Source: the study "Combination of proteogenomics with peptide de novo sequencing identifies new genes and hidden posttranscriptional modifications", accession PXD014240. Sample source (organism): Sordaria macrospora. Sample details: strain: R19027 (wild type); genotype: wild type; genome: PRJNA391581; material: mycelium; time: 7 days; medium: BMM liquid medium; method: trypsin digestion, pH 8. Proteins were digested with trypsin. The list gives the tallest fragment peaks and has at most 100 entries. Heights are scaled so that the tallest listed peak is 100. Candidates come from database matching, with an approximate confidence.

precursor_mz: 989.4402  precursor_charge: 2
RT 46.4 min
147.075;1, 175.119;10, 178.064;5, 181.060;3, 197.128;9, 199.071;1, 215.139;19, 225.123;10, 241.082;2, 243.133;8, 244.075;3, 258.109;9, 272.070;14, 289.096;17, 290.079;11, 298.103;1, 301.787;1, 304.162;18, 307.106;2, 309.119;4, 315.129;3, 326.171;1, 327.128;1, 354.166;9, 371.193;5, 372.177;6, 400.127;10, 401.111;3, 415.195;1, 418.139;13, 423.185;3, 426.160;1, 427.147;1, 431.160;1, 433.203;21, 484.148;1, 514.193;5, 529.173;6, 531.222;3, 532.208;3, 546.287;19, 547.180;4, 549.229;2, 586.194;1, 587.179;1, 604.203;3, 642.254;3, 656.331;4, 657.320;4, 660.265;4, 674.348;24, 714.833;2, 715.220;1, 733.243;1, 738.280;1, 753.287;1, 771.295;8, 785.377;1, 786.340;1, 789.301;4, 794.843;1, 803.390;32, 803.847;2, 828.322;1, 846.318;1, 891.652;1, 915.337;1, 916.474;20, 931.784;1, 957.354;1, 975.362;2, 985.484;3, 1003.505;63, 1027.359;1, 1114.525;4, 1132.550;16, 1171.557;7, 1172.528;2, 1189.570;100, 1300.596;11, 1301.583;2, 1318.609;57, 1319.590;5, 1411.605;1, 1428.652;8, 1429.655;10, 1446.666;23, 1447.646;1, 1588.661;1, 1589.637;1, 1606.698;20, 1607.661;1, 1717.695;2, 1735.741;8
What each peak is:
y1 +R	175.119
y2 +E	304.162
y3 +E	433.203
y4 +L	546.287
y5 +Q	674.348
y6 +E	803.390
y7 +L	916.474
y8 +S	1003.505
y9 +E	1132.550
y10 +G	1189.570
y11 +E	1318.609
y12 +Q	1446.666
y13 +C[Carbamidomethyl]	1606.698
y13++	803.847
y14 +E	1735.741
b2 +EI	243.133
b3 +E	372.177
b4 +C[Carbamidomethyl]	532.208
b5 +Q	660.265
b6 +E	789.301
b8 +GE	975.362
y3-H2O	415.195
y5-H2O	656.331
y5-NH3	657.320
y6-H2O	785.377
y8-H2O	985.484
y9-H2O	1114.525
y10-H2O	1171.557
y11-H2O	1300.596
y11-NH3	1301.583
y12-H2O	1428.652
y12-NH3	1429.655
y12-H2O++	714.833
y13-H2O++	794.843
b2-H2O	225.123
b3-H2O	354.166
b4-H2O	514.193
b5-H2O	642.254
b6-H2O	771.295
b7-H2O	828.322
b8-H2O	957.354
a2	215.139
internal QE	258.109
internal EC[Carbamidomethyl]-H2O	272.070
internal C[Carbamidomethyl]Q	289.096
internal EC[Carbamidomethyl]	290.079
internal QEG	315.129
internal LEQ	371.193
internal EC[Carbamidomethyl]Q-H2O	400.127
internal EC[Carbamidomethyl]Q	418.139
internal IEC[Carbamidomethyl]Q	531.222
internal EC[Carbamidomethyl]QE	547.180
Peptide candidates:
1. EIEC[Carbamidomethyl]QEGESLEQLEER (confidence 99%)
PTMs: carbamidomethylation on C4 | Molecular formula: C79H128N22O35S | Explained intensity: 89% | Bonds covered: 14 of 15 | Source protein: Phosphoribosylglycinamide formyltransferase (SMACR_01524, A0A8S8ZE10) | Protein positions: 189-204 | Taxon: Sordaria macrospora | Neutral mass: 1976.866 Da | Residues whose order the peaks leave open: E1-I2